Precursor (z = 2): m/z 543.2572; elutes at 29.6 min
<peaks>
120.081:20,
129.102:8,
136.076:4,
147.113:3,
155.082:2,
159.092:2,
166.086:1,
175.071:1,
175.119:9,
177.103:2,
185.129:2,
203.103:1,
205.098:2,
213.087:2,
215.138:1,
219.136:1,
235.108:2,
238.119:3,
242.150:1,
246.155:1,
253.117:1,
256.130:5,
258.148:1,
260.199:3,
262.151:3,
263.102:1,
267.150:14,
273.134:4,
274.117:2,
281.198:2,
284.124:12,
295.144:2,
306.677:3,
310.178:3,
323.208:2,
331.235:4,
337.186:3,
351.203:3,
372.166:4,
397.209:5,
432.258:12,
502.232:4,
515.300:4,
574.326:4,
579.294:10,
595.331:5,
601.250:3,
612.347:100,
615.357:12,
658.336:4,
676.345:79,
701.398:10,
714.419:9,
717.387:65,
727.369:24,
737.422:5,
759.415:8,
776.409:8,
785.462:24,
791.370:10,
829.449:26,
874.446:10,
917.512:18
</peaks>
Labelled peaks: 612.347 y6-CH4SO | 676.345 y6 | 120.081 Imm-F | 267.150 a2 | 432.258 y4 | 874.446 y8-CH4SO | 579.294 y5 | 791.370 y7 | 175.119 y1 | 658.336 y6-H2O | 502.232 internal-PM(+15.99)GLS | 262.151 y2 | 295.144 b2
Peptide: FFDPM(+15.99)GLSR (0.99)
Modifications: oxidation on M5 | Molecular formula: C49H72N12O14S | Theoretical neutral mass: 1084.5012 Da | Observed mass: 1084.500 Da | Order not fixed by the main ion series: G6-L7

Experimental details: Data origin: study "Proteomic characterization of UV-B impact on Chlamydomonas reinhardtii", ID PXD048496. The sample is from Chlamydomonas reinhardtii. Digestion was done with trypsin. The experiment used Q Exactive HF as its mass spectrometer.